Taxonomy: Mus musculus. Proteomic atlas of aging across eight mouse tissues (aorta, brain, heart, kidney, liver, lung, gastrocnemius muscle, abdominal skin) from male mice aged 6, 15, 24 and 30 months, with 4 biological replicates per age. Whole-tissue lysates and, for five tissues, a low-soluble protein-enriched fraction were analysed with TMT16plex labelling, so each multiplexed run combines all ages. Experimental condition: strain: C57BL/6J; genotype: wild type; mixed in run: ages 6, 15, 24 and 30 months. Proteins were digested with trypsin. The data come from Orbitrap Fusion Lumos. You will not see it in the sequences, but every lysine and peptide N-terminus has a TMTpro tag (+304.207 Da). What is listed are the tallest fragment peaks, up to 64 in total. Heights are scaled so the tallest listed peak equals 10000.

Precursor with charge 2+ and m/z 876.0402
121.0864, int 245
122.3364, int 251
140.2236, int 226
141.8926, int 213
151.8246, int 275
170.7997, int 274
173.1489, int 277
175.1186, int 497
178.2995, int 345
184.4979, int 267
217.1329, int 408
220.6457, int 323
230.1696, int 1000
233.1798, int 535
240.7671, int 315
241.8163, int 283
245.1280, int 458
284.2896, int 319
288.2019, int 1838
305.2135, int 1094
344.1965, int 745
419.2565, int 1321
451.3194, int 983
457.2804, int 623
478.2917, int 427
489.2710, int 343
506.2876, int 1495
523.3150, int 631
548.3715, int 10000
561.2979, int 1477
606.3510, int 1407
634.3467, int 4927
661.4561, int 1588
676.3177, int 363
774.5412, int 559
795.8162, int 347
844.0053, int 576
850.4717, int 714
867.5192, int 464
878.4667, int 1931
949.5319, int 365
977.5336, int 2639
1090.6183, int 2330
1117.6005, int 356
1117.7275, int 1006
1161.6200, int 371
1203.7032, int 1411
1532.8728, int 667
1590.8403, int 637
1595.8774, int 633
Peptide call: NSQPFVLLPK, probability 99%
Modifications: only the fixed ones
Formula: C70[13C]14H137N15[15N]4O20
Theoretical neutral mass: 1750.0638 Da
Bond coverage: 8 of 9
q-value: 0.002
From protein: Protein Niban 1 (Niban1, Q3UW53)
Protein positions: 150-159
Organism: Mus musculus
Peak annotations: 217.1329 [PF-CO internal], 245.1280 [PF internal], 305.2135 [whole tag], 344.1965 [PFV internal], 419.2565 [b1], 451.3194 [y1], 457.2804 [PFVL internal], 478.2917 [a2], 506.2876 [b2], 548.3715 [y2], 606.3510 [a3], 634.3467 [b3], 661.4561 [y3], 774.5412 [y4], 850.4717 [a5], 867.5192 [parent-NH3++], 878.4667 [b5], 977.5336 [b6], 1090.6183 [b7], 1117.7275 [y7], 1203.7032 [b8]